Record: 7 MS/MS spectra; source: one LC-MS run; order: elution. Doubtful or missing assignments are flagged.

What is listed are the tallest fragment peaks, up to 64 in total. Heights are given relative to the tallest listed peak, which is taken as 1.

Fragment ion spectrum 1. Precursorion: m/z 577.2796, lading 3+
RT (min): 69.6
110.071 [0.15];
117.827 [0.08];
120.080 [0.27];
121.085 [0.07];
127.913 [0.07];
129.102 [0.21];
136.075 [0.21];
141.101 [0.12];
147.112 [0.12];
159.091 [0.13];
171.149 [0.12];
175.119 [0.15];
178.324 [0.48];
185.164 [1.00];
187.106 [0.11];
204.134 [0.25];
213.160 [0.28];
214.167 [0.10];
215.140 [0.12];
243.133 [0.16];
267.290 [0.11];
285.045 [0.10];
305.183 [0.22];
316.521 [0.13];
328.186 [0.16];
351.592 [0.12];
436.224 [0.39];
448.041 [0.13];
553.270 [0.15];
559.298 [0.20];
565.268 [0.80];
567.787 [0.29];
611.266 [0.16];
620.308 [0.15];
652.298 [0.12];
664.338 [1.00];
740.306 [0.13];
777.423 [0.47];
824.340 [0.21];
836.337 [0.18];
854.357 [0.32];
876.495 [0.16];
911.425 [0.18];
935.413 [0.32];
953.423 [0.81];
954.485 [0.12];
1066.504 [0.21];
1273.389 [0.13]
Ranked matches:
- LVDVSNDSVIVEMTGK and an aluminium ion in place of three protons (+23.958 Da), position not fixed by the fragments	fairly high, 90%
Interpreted peaks:
| m/z | ion |
|---|---|
| 129.102 | y_1-H2O |
| 147.112 | y_1 |
| 185.164 | a_2 |
| 187.106 | y_2-NH3 |
| 204.134 | y_2 |
| 213.160 | b_2 |
| 305.183 | y_3 |
| 328.186 | b_3 |
| 436.224 | y_4 |
| 565.268 | y_5 |
| 652.298 | y_12²⁺ |
| 664.338 | y_6 |
| 777.423 | y_7 |
| 836.337 | b_8-H2O |
| 854.357 | b_8 |
| 876.495 | y_8 |
| 935.413 | b_9-H2O |
| 953.423 | b_9 |
| 1066.504 | b_10 |

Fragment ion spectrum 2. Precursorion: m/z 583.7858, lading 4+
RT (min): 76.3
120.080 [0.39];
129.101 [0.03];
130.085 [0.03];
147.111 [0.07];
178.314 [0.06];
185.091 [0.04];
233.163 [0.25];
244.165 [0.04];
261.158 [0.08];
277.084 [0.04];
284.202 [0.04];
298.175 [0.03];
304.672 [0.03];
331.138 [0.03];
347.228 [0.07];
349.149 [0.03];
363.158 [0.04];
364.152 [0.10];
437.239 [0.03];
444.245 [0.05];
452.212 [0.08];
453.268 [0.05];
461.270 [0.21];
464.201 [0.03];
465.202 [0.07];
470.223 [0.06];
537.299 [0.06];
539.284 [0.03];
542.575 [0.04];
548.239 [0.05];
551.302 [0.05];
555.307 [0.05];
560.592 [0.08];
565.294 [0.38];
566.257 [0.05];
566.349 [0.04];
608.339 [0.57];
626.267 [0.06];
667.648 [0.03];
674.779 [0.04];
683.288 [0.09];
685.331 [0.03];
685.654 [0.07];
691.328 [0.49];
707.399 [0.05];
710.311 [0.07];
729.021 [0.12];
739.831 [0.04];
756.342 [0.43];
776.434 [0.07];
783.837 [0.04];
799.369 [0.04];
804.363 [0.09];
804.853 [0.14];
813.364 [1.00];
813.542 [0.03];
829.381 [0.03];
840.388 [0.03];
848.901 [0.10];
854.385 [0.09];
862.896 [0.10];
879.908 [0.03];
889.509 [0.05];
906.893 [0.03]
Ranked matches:
- FLANQTAIQNGVTDNVFNSIK with a calcium ion in place of two protons (+37.947 Da); the site is not settled	low, 40%
- other	low, 60%
Interpreted peaks:
| m/z | ion |
|---|---|
| 120.080 | imm. F |
| 129.101 | y_1-H2O |
| 130.085 | y_1-NH3 |
| 147.111 | y_1 |
| 233.163 | a_2 |
| 261.158 | b_2 |
| 304.672 | y_5²⁺ |
| 331.138 | int(FNS-H2O) |
| 347.228 | y_3 |
| 349.149 | int(FNS) |
| 444.245 | y_4-NH3 |
| 461.270 | y_4 |
| 608.339 | y_5 |
| 707.399 | y_6 |
| 829.381 | y_15²⁺ |
| 879.908 | y_16²⁺ |

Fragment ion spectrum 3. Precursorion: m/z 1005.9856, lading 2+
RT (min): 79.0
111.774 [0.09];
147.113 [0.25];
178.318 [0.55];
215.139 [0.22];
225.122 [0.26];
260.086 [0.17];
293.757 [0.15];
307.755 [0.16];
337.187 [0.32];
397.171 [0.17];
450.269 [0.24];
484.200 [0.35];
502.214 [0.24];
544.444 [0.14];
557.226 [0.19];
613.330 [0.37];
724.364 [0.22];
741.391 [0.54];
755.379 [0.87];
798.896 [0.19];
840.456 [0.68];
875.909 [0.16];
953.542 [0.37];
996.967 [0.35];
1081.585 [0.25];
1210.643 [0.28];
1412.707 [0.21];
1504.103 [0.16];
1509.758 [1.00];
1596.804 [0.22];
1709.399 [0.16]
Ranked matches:
- ELGDSPSDEQIVQYIW[Trp->Kynurenin]K	fairly high, 90%
Interpreted peaks:
| m/z | ion |
|---|---|
| 147.113 | y_1 |
| 215.139 | a_2 |
| 225.122 | b_2-H2O |
| 260.086 | int(GDS) |
| 337.187 | y_2 |
| 397.171 | b_4-H2O |
| 450.269 | y_3 |
| 484.200 | b_5-H2O |
| 502.214 | b_5 |
| 613.330 | y_4 |
| 724.364 | y_5-NH3 |
| 741.391 | y_5 |
| 755.379 | y_12²⁺ |
| 798.896 | y_13²⁺ |
| 840.456 | y_6 |
| 875.909 | y_15-H2O²⁺ |
| 953.542 | y_7 |
| 996.967 | parent-H2O²⁺ |
| 1081.585 | y_8 |
| 1210.643 | y_9 |
| 1412.707 | y_11 |
| 1509.758 | y_12 |
| 1596.804 | y_13 |

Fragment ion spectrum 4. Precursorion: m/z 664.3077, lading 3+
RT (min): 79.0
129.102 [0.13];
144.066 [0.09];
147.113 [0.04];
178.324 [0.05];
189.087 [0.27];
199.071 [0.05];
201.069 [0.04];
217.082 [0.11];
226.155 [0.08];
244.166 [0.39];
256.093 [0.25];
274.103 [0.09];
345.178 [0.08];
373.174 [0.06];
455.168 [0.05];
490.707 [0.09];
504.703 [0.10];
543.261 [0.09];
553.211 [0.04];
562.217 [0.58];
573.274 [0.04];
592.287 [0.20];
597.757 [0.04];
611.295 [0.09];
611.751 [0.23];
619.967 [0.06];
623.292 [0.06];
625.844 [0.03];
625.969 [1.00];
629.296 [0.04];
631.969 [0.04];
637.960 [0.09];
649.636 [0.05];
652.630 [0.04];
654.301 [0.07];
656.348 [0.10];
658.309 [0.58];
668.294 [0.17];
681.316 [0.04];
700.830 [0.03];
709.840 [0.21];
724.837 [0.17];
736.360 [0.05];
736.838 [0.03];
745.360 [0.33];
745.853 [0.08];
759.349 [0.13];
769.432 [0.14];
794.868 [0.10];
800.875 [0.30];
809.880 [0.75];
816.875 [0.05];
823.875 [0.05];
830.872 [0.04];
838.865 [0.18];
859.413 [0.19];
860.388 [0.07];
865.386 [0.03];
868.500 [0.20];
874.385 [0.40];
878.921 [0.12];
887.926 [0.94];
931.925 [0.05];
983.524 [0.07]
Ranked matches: not identified

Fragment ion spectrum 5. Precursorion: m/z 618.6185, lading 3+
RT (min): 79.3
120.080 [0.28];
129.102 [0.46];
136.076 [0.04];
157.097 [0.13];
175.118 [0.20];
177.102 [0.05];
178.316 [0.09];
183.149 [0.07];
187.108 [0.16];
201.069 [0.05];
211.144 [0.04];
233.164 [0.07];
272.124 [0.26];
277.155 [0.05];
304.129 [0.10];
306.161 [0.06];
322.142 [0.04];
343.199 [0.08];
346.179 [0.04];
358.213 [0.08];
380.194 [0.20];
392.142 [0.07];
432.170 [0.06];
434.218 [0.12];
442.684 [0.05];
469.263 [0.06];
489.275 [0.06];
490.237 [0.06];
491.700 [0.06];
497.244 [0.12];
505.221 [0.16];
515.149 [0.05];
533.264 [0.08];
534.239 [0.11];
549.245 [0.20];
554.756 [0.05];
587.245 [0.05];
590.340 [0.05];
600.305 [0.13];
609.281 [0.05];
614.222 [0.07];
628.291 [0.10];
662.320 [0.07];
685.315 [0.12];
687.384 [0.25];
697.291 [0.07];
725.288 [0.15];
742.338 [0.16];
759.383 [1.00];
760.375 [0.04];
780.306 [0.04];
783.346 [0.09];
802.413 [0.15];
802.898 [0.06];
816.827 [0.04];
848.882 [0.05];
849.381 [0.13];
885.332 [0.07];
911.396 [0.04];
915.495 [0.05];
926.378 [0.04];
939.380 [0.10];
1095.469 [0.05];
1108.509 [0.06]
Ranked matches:
- GVDVNNFDPIPLDQMR with an aluminium ion in place of three protons (+23.958 Da); the site is not settled	fairly high, 90%
Interpreted peaks:
| m/z | ion |
|---|---|
| 120.080 | imm. F |
| 129.102 | a_2 |
| 157.097 | b_2 |
| 175.118 | y_1 |
| 183.149 | int(PI-CO) |
| 211.144 | int(PI) |
| 272.124 | b_3 |
| 306.161 | y_2 |
| 380.194 | y_6²⁺ |
| 434.218 | y_3 |
| 515.149 | int(NNFD[Cation:Al]) |
| 549.245 | y_4 |
| 554.756 | y_9²⁺ |
| 628.291 | y_10²⁺ |
| 685.315 | y_11²⁺ |
| 742.338 | y_12²⁺ |
| 759.383 | y_6 |
| 783.346 | y_13-NH3²⁺ |
| 849.381 | y_14²⁺ |
| 885.332 | b_8 |
| 1095.469 | b_10 |
| 1108.509 | y_9 |

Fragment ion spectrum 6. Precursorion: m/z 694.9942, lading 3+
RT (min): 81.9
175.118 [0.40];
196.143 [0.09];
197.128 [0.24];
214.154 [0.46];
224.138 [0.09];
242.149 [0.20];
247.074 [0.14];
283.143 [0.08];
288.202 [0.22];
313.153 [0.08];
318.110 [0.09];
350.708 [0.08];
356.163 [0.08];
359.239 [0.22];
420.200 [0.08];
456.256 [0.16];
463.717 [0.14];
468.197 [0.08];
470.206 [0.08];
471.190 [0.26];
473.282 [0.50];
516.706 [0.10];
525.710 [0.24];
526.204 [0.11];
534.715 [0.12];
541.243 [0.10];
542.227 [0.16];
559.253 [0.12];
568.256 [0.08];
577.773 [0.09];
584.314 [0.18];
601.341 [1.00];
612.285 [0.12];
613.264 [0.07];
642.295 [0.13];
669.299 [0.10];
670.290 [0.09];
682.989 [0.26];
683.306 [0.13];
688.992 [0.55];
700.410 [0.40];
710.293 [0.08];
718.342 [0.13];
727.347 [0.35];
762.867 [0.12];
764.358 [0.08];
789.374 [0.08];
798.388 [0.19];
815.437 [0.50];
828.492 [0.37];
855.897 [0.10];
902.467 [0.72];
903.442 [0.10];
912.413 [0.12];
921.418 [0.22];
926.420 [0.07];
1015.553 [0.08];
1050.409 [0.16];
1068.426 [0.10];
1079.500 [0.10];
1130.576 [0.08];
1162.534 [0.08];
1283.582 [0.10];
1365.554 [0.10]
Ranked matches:
- QIMDAAGIEDLSDVQNALR with an aluminium ion in place of three protons (+23.958 Da) (unlocalised)	fairly high, 90%
Interpreted peaks:
| m/z | ion |
|---|---|
| 175.118 | y_1 |
| 214.154 | a_2 |
| 224.138 | b_2-H2O |
| 242.149 | b_2 |
| 247.074 | int(MD) |
| 288.202 | y_2 |
| 318.110 | int(MDA) |
| 350.708 | y_6²⁺ |
| 356.163 | b_3-NH3 |
| 359.239 | y_3 |
| 456.256 | y_4-NH3 |
| 470.206 | b_4-H2O |
| 471.190 | b_4-NH3 |
| 473.282 | y_4 |
| 541.243 | b_5-H2O |
| 542.227 | b_5-NH3 |
| 559.253 | b_5 |
| 577.773 | y_10²⁺ |
| 584.314 | y_5-NH3 |
| 601.341 | y_5 |
| 612.285 | b_6-H2O |
| 613.264 | b_6-NH3 |
| 642.295 | y_11²⁺ |
| 669.299 | b_7-H2O |
| 670.290 | b_7-NH3 |
| 688.992 | parent-H2O³⁺ |
| 700.410 | y_6 |
| 718.342 | y_13-H2O²⁺ |
| 727.347 | y_13²⁺ |
| 762.867 | y_14²⁺ |
| 789.374 | y_15-H2O²⁺ |
| 798.388 | y_15²⁺ |
| 815.437 | y_7 |
| 855.897 | y_16²⁺ |
| 902.467 | y_8 |
| 912.413 | b_9-NH3 |
| 921.418 | y_17²⁺ |
| 1015.553 | y_9 |
| 1050.409 | b_10-H2O |
| 1068.426 | b_10 |
| 1283.582 | y_11 |
| 1365.554 | b_13-H2O |

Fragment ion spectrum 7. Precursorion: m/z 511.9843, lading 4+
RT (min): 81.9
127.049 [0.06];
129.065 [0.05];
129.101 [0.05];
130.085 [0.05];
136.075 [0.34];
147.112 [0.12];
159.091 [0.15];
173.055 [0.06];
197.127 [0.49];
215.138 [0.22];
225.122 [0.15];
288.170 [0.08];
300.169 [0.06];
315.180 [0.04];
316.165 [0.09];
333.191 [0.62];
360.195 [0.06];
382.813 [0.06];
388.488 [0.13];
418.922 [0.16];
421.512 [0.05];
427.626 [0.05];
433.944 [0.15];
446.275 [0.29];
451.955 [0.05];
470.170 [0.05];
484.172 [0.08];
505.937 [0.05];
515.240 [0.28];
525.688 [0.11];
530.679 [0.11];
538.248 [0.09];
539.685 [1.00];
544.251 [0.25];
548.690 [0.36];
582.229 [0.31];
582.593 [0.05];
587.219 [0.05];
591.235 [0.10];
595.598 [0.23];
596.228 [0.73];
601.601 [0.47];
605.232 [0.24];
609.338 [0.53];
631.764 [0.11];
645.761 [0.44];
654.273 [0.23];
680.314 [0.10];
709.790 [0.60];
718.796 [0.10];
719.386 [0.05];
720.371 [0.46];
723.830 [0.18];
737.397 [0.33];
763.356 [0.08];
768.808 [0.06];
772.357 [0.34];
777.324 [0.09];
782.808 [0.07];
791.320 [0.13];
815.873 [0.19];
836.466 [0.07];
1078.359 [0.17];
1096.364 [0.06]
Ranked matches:
- ELGDSPSDEQIVQYIWK with a calcium ion in place of two protons (+37.947 Da); the site is not settled	fairly high, 90%
Interpreted peaks:
| m/z | ion |
|---|---|
| 129.101 | y_1-H2O |
| 130.085 | y_1-NH3 |
| 136.075 | imm. Y |
| 147.112 | y_1 |
| 159.091 | imm. W |
| 215.138 | a_2 |
| 225.122 | b_2-H2O |
| 315.180 | y_2-H2O |
| 316.165 | y_2-NH3 |
| 333.191 | y_2 |
| 446.275 | y_3 |
| 609.338 | y_4 |
| 680.314 | y_10²⁺ |
| 720.371 | y_5-NH3 |
| 723.830 | y_11²⁺ |
| 737.397 | y_5 |
| 763.356 | y_12-H2O²⁺ |
| 772.357 | y_12²⁺ |
| 815.873 | y_13²⁺ |
| 836.466 | y_6 |
| 1078.359 | b_10-H2O |
| 1096.364 | b_10 |

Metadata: Organisms in this study: Yarrowia lipolytica and Rhodotorula toruloides. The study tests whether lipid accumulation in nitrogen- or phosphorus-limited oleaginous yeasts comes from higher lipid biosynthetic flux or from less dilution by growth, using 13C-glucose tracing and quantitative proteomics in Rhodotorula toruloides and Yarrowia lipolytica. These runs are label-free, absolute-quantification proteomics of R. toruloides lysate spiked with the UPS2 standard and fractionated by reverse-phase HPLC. Experimental condition: strain: IFO0880; material: cells; method: label-free data-dependent acquisition, Orbitrap Fusion Lumos. Proteins were proteolysed with trypsin. Ions fragmented via HCD.